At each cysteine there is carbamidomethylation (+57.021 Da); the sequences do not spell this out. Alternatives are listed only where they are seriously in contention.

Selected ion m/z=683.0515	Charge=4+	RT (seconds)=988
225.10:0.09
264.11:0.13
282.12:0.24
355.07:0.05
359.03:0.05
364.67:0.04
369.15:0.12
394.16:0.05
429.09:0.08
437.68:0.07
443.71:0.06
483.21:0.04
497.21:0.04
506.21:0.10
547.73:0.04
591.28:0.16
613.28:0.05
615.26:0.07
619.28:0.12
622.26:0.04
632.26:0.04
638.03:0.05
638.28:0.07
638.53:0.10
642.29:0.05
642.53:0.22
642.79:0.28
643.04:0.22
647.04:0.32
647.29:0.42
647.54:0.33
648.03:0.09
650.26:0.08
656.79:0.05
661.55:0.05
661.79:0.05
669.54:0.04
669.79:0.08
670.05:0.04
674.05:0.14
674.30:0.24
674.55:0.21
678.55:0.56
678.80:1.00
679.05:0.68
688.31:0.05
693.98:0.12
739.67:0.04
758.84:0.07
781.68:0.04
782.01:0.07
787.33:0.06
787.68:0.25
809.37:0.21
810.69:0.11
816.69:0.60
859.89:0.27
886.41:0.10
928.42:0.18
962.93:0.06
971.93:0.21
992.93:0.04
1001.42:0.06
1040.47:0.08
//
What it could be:
1. SGHSGSHHSHTTSQGRSDASHGQSGSR: confident
Modified residues: none
Chemical formula: C104H161N45O43
Theoretical neutral mass: 2728.1795 Da
Matched intensity: 76%
From protein: Filaggrin (FLG, P20930)
Taxon: Homo sapiens
Observed mass: 2728.177 Da
Residues whose order the peaks leave open: S1-G2, G5-S6, S13-D18, A19-S20, G22-R27
Peak annotations:
225.10,internal HS
264.11,b3-H2O
282.12,b3
364.67,y7^2
369.15,b4
394.16,b8^2
437.68,b9^2
443.71,y9^2
497.21,b10-H2O^2
506.21,b10^2
547.73,b11-H2O^2
591.28,y6
615.26,b18^3
619.28,y18^3
622.26,a7
632.26,b7-H2O
642.29,y13-H2O^2
642.79,y13-NH3^2
647.04,y25^4
647.29,y25^4+i
647.54,y25^4+2i
650.26,b7
678.55,p-H2O^4
678.80,p-NH3^4
679.05,p-NH3^4+i
693.98,y20^3
739.67,y21^3
758.84,y15^2
787.33,b8
787.68,y23^3
809.37,y16^2
816.69,y24^3
859.89,y17^2
886.41,y9
928.42,y18^2
962.93,y19-H2O^2
971.93,y19^2
1040.47,y20^2

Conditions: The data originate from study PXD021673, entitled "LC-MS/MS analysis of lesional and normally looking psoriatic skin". Sampled organism(s): Homo sapiens. Sample details: material: healthy skin; clinical group: healthy volunteer. Proteolysis: trypsin. Instrument: Q Exactive; fragmentation: HCD.